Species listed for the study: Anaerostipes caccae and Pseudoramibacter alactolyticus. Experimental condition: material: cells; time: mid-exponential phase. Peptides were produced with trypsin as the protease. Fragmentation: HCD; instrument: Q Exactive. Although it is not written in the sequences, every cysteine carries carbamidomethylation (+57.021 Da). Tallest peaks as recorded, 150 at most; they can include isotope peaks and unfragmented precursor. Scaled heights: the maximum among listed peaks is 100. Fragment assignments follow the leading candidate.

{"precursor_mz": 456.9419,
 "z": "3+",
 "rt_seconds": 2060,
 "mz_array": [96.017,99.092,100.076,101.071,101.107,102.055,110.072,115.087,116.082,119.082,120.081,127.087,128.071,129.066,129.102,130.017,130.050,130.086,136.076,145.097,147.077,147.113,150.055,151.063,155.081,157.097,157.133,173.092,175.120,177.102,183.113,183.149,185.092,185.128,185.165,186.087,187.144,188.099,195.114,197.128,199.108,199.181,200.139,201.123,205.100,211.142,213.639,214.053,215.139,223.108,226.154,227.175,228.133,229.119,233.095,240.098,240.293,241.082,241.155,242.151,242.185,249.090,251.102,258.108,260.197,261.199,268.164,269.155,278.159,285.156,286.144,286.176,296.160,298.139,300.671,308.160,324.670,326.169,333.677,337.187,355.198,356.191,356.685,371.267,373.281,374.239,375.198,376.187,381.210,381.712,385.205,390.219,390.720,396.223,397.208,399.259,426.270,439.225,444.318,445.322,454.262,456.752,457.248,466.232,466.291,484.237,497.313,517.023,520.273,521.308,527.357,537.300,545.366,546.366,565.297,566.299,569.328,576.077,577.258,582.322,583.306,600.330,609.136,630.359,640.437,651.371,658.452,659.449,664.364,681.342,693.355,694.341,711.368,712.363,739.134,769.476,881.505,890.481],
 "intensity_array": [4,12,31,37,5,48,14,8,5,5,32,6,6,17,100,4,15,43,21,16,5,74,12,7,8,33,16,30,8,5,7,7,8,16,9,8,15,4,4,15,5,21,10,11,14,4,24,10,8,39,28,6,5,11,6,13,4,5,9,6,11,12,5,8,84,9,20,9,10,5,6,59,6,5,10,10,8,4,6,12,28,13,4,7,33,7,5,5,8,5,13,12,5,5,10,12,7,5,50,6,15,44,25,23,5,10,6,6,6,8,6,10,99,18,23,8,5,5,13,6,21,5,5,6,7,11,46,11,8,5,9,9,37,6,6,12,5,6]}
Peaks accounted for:
Q immonium 101.071
K immonium 101.107
E immonium 102.055
y1-18 129.102
y1-17 130.086
y1 147.113
y3^2+ 187.144
b2 226.154
y2-18 242.185
y2 260.197
y2 isotope 261.199
internal LTA-18 268.164
internal LTA 286.176
b3-18 337.187
b3 355.198
b6^2+ 356.191
y3 373.281
internal LTAI 399.259
a4 426.270
y4 444.318
y4 isotope 445.322
b4 454.262
y5-18 527.357
y5 545.366
y5 isotope 546.366
b5-18 565.297
b5-18 isotope 566.299
b5 583.306
y6-18 640.437
y6 658.452
y6 isotope 659.449
b6-18 693.355
b6-17 694.341
b6 711.368
y7-17 769.476
Peptide: PKEVEQLTAILK (secure, 99%)
Mods: none
Precursor mass error: +1.1 ppm
Bond coverage: 10 of 11
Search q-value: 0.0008
Protein's organism: Pseudoramibacter alactolyticus
Neutral mass: 1367.804 Da
Order not shown by the fragments: P1-K2